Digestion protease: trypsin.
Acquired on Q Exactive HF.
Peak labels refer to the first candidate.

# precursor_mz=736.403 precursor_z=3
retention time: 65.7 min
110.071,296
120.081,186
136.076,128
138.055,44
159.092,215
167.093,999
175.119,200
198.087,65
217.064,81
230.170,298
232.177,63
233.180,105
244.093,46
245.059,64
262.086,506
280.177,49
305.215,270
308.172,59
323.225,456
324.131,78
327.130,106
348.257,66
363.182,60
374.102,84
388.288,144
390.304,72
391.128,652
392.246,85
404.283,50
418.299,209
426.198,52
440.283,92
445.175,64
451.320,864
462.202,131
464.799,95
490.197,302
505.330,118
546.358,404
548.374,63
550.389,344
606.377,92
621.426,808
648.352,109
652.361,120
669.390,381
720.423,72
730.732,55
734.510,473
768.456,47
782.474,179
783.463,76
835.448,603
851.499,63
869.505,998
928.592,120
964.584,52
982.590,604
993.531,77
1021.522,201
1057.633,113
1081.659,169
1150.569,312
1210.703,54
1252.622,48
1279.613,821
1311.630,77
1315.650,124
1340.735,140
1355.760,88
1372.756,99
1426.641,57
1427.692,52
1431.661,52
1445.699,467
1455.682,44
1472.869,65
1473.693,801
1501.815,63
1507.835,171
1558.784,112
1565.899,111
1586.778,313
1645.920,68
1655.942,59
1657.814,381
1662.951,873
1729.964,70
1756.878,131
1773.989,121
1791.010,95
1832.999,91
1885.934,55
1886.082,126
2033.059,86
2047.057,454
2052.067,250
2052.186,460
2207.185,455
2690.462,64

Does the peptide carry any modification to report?
Yes. To be listed: a TMTpro tag on the N-terminus, carbamidomethylation on H9 and a TMTpro tag on K13.

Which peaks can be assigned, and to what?
y1 +K(tmtpro) = 451.320, y2 +V = 550.389, y3 +A = 621.426, y4 +L = 734.510, y5 +H(cam) = 928.592, y5 2+ = 464.799, y6 +E = 1057.633, y8 +WE = 1372.756, b1 +(tmtpro)-S = 392.246, b2 +L = 505.330, b3 +T = 606.377, b4 +N = 720.423, b5 +D = 835.448, b6 +W = 1021.522, b7 +E = 1150.569, b8 +E = 1279.613, b9 +H(cam) = 1473.693, b10 +L = 1586.778, b11 +A = 1657.814, b12 +V = 1756.878, b9-H2O = 1455.682, a6 = 993.531, a9 = 1445.699, a10 = 1558.784, precursor-NH3 3+ = 730.732, precursor = 2207.185, WEE internal = 445.175, imm. H = 110.071, imm. W = 159.092, intact tag = 305.215

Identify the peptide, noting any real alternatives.
1. (tmtpro)-SLTNDWEEH(cam)LAVK(tmtpro) (90%)

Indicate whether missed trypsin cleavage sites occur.
Zero missed sites.

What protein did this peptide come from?
Heat shock protein HSP 90-alpha (Hsp90aa1, P82995), residues 316 to 328; the same sequence is also encoded elsewhere (other genes: 1).

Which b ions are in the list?
b1, b2, b3, b4, b5, b6, b7, b8, b9, b10, b11 and b12.